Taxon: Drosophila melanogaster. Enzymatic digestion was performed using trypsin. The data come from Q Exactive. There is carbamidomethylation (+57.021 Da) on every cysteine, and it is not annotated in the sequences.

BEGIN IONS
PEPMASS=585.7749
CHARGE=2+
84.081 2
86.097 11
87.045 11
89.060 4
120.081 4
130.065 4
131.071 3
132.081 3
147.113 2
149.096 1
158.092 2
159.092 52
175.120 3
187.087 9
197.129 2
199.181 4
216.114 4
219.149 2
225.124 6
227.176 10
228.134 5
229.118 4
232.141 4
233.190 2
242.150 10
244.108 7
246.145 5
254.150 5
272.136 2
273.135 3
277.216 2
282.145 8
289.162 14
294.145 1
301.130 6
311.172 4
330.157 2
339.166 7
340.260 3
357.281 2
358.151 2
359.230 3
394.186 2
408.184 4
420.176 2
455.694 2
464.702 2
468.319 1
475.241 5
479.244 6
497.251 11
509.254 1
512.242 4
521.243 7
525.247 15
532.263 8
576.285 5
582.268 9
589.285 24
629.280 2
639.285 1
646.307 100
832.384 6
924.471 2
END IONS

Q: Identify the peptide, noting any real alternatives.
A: {"[-17.0265]-QLGGWGGGWGGR": "99%"}

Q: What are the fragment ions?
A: y1 +R (175.120); y2 +G (232.141); y3 +G (289.162); y4 +W (475.241); y5 +G (532.263); y6 +G (589.285); y7 +G (646.307); y8 +W (832.384); b2 +[-17.0265]-QL (225.124); b3 +G (282.145); b4 +G (339.166); b5 +W (525.247); b6 +G (582.268); b7 +G (639.285); y1-NH3 (158.092); y3-NH3 (272.136); y7-NH3 (629.280); y8-NH3^2 (408.184); a2 (197.129); a3 (254.150); a4 (311.172); a5 (497.251); int. GW-CO (216.114); int. LGG (228.134); int. GW (244.108); int. GGW (301.130); int. GGWG (358.151); imm(L/I) (86.097); imm(W) (159.092)

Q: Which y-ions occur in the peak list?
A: y1, y2, y3, y4, y5, y6, y7 and y8.

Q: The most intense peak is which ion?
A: m/z 646.307, ion y7, the last 7 residues (GGGWGGR), charge 1+.